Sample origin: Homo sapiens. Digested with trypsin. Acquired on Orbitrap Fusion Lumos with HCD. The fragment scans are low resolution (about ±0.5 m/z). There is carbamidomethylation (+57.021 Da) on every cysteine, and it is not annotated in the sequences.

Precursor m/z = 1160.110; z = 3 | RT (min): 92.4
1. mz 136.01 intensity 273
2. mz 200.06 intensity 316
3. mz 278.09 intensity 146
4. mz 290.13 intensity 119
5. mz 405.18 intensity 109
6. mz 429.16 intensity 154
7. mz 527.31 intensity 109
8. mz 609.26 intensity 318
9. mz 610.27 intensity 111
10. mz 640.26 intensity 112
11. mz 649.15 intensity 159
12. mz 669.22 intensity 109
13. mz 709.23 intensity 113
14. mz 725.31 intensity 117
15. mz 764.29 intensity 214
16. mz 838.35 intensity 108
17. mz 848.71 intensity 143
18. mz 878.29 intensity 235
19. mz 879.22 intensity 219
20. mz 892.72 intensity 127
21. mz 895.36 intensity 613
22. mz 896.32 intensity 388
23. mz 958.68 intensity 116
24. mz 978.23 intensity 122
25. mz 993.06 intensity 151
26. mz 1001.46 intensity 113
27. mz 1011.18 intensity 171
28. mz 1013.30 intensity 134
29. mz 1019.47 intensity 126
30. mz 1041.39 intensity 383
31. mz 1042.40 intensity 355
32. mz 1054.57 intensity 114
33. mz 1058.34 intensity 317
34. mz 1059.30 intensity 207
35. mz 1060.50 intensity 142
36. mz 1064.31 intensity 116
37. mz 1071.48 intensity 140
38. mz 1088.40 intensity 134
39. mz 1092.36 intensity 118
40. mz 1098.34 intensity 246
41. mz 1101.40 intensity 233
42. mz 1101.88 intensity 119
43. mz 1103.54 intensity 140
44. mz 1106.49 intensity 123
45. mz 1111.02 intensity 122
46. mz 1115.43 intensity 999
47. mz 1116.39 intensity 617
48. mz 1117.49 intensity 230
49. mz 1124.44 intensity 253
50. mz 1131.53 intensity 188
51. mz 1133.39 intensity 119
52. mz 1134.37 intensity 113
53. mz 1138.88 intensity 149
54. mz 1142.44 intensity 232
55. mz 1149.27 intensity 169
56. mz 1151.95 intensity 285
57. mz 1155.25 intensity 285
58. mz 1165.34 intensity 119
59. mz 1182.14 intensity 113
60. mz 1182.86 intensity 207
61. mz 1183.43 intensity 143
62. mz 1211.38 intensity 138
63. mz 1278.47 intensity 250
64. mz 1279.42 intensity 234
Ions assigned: 290.13 [y2+ +DR], 405.18 [y3+ +D], 609.26 [y5+ +GF], 838.35 [y7+ +ND], 895.36 [y8+ +G], 1058.34 [y9+ +Y], 1115.43 [y10+ +G], 1278.47 [y11+ +Y], 200.06 [b1+ +[+43.0058]-R], 429.16 [b4+ +GGD], 649.15 [b6+ +GY], 764.29 [b7+ +D], 878.29 [b9+ +GG], 1041.39 [b10+ +Y], 709.23 [b14++], 1101.40 [b21++], 1098.34 [b11+ or y10-NH3+], 136.01 [immonium Y], 610.27 [y5+ 13C], 896.32 [y8+ 13C], 1059.30 [y9+ 13C], 1116.39 [y10+ 13C], 1279.42 [y11+ 13C]
Top candidate: [+43.0058]-RGGDGYDGGYGGFDDYGGYNNYGYGNDGFDDR - high, 85% / another sequence or form - very low, 15%
PTMs: carbamylation on the N-terminus
Molecular formula: C149H188N42O57
Calculated mass: 3477.3103 Da
Matched intensity: 51%
Cleavages seen: 15 of 31
Measured neutral mass: 3477.308 Da
Stretches of unproven order: G2-D4, G5-Y6, G11-D14, D15-N21, N26-D27, G28-F29, D31-R32